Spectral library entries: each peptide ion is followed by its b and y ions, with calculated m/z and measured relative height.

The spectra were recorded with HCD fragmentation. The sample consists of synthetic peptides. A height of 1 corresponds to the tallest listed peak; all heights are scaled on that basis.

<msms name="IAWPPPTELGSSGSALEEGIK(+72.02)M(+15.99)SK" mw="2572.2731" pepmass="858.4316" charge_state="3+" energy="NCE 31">
<mz_values>147.113 185.128 234.145 371.208 381.180 468.261 561.789 565.313 581.296 694.380 751.402 880.444 892.456 1009.487 1053.517 1102.044 1122.571 1149.594 1236.626 1280.640 1451.717</mz_values>
<intensity_values>0.44 0.59 0.45 0.93 0.48 0.37 0.15 0.08 0.54 0.06 0.84 1.00 0.39 0.92 0.27 0.60 0.08 0.20 0.12 0.03 0.10</intensity_values>
<annotation>"y(1)" "b(2)" "y(2)" "b(3)" "y(3)" "b(4)" "y(9)^2" "b(5)" "y(4)" "y(5)" "y(6)" "y(7)" "b(8)" "y(8)" "y(20)^2" "y(21)^2" "y(9)" "b(11)" "b(12)" "y(11)" "b(15)"</annotation>
</msms>

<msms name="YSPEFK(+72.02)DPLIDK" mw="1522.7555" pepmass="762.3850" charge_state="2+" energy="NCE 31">
<mz_values>147.113 251.103 262.140 375.224 450.755 470.208 477.198 488.308 524.290 585.361 588.811 624.266 637.337 680.853 700.388 900.504 939.409 1047.572 1176.615 1273.667</mz_values>
<intensity_values>0.25 0.18 0.44 0.24 0.04 0.02 0.03 0.03 0.02 1.00 0.01 0.01 0.81 0.02 0.24 0.20 0.01 0.09 0.02 0.01</intensity_values>
<annotation>"y(1)" "b(2)" "y(2)" "y(3)" "y(7)^2" "b(7)^2" "b(4)" "y(4)" "y(8)^2" "y(5)" "y(9)^2" "b(5)" "y(10)^2" "y(11)^2" "y(6)" "y(7)" "b(7)" "y(8)" "y(9)" "y(10)"</annotation>
</msms>

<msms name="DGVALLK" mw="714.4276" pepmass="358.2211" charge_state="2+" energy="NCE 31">
<mz_values>147.113 173.056 222.663 260.197 272.124 272.197 300.708 343.161 373.281 444.318 456.245 543.386 569.329 600.408</mz_values>
<intensity_values>0.28 0.16 0.01 0.35 0.10 0.02 0.01 0.03 0.13 1.00 0.02 0.20 0.01 0.10</intensity_values>
<annotation>"y(1)" "b(2)" "y(4)^2" "y(2)" "b(3)" "y(5)^2" "y(6)^2" "b(4)" "y(3)" "y(4)" "b(5)" "y(5)" "b(6)" "y(6)"</annotation>
</msms>

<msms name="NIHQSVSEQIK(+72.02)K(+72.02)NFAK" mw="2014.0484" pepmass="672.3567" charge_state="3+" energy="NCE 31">
<mz_values>147.113 183.113 218.150 228.134 240.134 290.646 340.180 365.193 365.218 383.696 440.250 448.217 479.261 493.252 496.792 512.246 580.284 668.846 679.377 718.393 766.384 768.904 879.493 895.427 992.578 1023.485 1120.636 1136.569 1249.679 1336.686 1336.711</mz_values>
<intensity_values>0.61 0.02 0.42 0.14 0.08 0.09 0.16 0.14 0.21 0.06 0.38 0.03 0.24 0.23 0.05 0.22 0.17 0.04 1.00 0.05 0.10 0.05 0.95 0.25 0.21 0.46 0.10 0.21 0.03 0.11 0.11</intensity_values>
<annotation>"y(1)" "y(3)^2" "y(2)" "b(2)" "y(4)^2" "b(5)^2" "b(6)^2" "b(3)" "y(3)" "b(7)^2" "y(6)^2" "b(8)^2" "y(4)" "b(4)" "y(7)^2" "b(9)^2" "b(5)" "b(11)^2" "y(5)" "y(11)^2" "b(7)" "b(12)^2" "y(6)" "b(8)" "y(7)" "b(9)" "y(8)" "b(10)" "y(9)" "b(11)" "y(10)"</annotation>
</msms>

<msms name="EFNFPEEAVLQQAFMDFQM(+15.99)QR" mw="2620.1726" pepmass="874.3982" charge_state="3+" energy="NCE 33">
<mz_values>175.119 277.118 303.178 391.161 450.213 538.230 578.271 725.340 840.367 893.368 964.405 971.407 1063.473 1118.476 1176.557 1189.513 1317.571 1445.630 1558.714</mz_values>
<intensity_values>0.49 0.46 0.25 0.74 0.36 0.23 0.26 0.68 0.93 0.08 0.34 0.81 0.51 1.00 0.12 0.62 0.25 0.18 0.16</intensity_values>
<annotation>"y(1)" "b(2)" "y(2)" "b(3)" "y(3)" "b(4)" "y(4)" "y(5)" "y(6)" "b(7)" "b(8)" "y(7)" "b(9)" "y(8)" "b(10)" "y(9)" "y(10)" "y(11)" "y(12)"</annotation>
</msms>

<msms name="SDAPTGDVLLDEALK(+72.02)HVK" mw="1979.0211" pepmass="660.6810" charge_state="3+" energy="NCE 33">
<mz_values>147.113 203.066 246.181 274.103 348.724 371.156 383.240 384.242 506.277 562.819 583.356 619.361 668.895 696.440 754.920 767.477 805.443 853.970 889.488 896.520 1011.547 1124.631 1237.715 1336.783 1451.810 1508.832</mz_values>
<intensity_values>0.15 1.00 0.09 0.36 0.05 0.41 0.28 0.10 0.05 0.08 0.28 0.09 0.04 0.16 0.13 0.25 0.18 0.29 0.05 0.27 0.61 0.55 0.37 0.08 0.03 0.10</intensity_values>
<annotation>"y(1)" "b(2)" "y(2)" "b(3)" "y(5)^2" "b(4)" "y(3)" "y(6)^2" "y(8)^2" "y(9)^2" "y(4)" "y(10)^2" "y(11)^2" "y(5)" "y(13)^2" "y(6)" "y(14)^2" "y(15)^2" "y(16)^2" "y(7)" "y(8)" "y(9)" "y(10)" "y(11)" "y(12)" "y(13)"</annotation>
</msms>

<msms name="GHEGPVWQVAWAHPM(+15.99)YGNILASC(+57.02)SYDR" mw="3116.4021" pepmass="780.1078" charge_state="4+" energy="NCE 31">
<mz_values>175.119 195.088 290.146 324.130 382.180 429.674 446.209 453.209 495.743 531.262 540.241 577.273 599.780 659.820 700.272 709.822 716.335 776.876 850.394 891.411 931.925 943.428 960.436 990.479 1017.457 1028.954 1061.516 1073.999 1130.542 1318.633 1418.637 1455.692</mz_values>
<intensity_values>0.57 0.29 0.04 0.21 0.43 0.06 0.09 0.10 0.08 0.14 0.41 0.31 0.02 0.02 0.03 0.04 0.22 0.02 0.12 0.23 0.05 0.04 0.16 0.13 1.00 0.06 0.12 0.90 0.19 0.12 0.01 0.16</intensity_values>
<annotation>"y(1)" "b(2)" "y(2)" "b(3)" "b(7)^2" "y(7)^2" "b(8)^2" "y(3)" "b(9)^2" "b(10)^2" "y(4)" "b(6)" "y(10)^2" "b(12)^2" "y(5)" "y(12)^2" "b(19)^3" "b(14)^2" "b(15)^2" "b(8)" "b(16)^2" "b(25)^3" "b(17)^2" "b(9)" "b(18)^2" "y(17)^2" "b(10)" "b(19)^2" "b(20)^2" "b(12)" "y(12)" "b(13)"</annotation>
</msms>

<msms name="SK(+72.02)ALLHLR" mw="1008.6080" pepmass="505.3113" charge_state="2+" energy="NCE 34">
<mz_values>175.119 288.155 288.203 359.193 361.737 425.262 461.795 472.277 538.346 651.430 722.467 922.583</mz_values>
<intensity_values>0.24 0.26 0.11 0.30 0.03 0.22 0.08 0.02 0.27 0.34 1.00 0.01</intensity_values>
<annotation>"y(1)" "b(2)" "y(2)" "b(3)" "y(6)^2" "y(3)" "y(7)^2" "b(4)" "y(4)" "y(5)" "y(6)" "y(7)"</annotation>
</msms>

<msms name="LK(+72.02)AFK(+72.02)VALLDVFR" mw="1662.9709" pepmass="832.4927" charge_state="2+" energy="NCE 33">
<mz_values>175.119 314.207 322.187 385.245 421.256 532.313 536.283 649.367 732.429 762.451 831.497 833.488 902.535 932.556 1132.672 1279.741 1350.778 1550.894</mz_values>
<intensity_values>0.14 0.58 0.07 0.46 0.32 0.06 0.13 0.13 0.07 0.18 0.01 0.66 0.02 0.61 0.43 0.46 1.00 0.01</intensity_values>
<annotation>"y(1)" "b(2)" "y(2)" "b(3)" "y(3)" "b(4)" "y(4)" "y(5)" "b(5)" "y(6)" "b(6)" "y(7)" "b(7)" "y(8)" "y(9)" "y(10)" "y(11)" "y(12)"</annotation>
</msms>